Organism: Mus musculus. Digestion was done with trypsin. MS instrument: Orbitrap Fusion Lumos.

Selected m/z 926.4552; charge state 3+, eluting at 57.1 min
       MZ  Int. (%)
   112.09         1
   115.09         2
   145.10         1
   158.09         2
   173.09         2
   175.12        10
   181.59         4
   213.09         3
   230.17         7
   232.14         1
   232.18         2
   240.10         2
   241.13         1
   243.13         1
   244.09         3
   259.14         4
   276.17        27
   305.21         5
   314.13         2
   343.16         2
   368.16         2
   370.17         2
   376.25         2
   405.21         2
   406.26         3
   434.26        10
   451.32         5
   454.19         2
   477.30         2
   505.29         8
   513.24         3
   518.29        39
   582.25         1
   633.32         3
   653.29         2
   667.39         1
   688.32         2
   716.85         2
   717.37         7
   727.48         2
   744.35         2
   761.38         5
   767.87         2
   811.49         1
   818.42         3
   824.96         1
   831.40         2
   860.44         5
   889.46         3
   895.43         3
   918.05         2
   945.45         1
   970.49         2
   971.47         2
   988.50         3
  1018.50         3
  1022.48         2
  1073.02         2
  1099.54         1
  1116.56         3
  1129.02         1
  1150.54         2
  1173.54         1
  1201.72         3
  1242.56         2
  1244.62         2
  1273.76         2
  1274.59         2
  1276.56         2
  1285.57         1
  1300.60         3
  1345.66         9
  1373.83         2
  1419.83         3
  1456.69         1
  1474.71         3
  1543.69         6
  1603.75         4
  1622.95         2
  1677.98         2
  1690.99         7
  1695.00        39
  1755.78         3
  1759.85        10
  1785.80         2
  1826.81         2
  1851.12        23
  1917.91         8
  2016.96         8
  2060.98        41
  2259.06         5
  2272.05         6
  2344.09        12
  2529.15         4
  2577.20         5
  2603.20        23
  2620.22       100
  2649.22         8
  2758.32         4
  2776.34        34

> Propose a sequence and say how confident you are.
* [TMTpro]-EAPDTAEREETQQQVQDLETR: 99%

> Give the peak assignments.
175.12 is y1, 276.17 is y2, 405.21 is y3, 518.29 is y4, 633.32 is y5, 761.38 is y6, 860.44 is y7, 988.50 is y8, 1116.56 is y9, 1244.62 is y10, 1345.66 is y11, 1474.71 is y12, 1603.75 is y13, 1759.85 is y14, 2060.98 is y17, 2344.09 is y20, 434.26 is b1, 505.29 is b2, 717.37 is b4, 818.42 is b5, 889.46 is b6, 1018.50 is b7, 716.85 is b10(2+), 831.40 is b12(2+), 895.43 is b13(2+), 1917.91 is b14, 2016.96 is b15, 1073.02 is b16(2+), 158.09 is y1-17, 259.14 is y2-17, 744.35 is y6-17, 970.49 is y8-18, 971.47 is y8-17, 1099.54 is y9-17, 1456.69 is y12-18, 1022.48 is y17-17(2+), 406.26 is a1, 477.30 is a2, 145.10 is int(TA-28), 173.09 is int(TA), 213.09 is int(PD), 243.13 is int(LE), 244.09 is int(QD), 314.13 is int(PDT), 343.16 is int(VQD), 112.09 is imm(R-17), 305.21 is tag ion

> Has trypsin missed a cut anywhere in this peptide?
Count: 1. Location: after R8.

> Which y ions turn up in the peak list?
y1, y2, y3, y4, y5, y6, y7, y8, y9, y10, y11, y12, y13, y14, y17 and y20.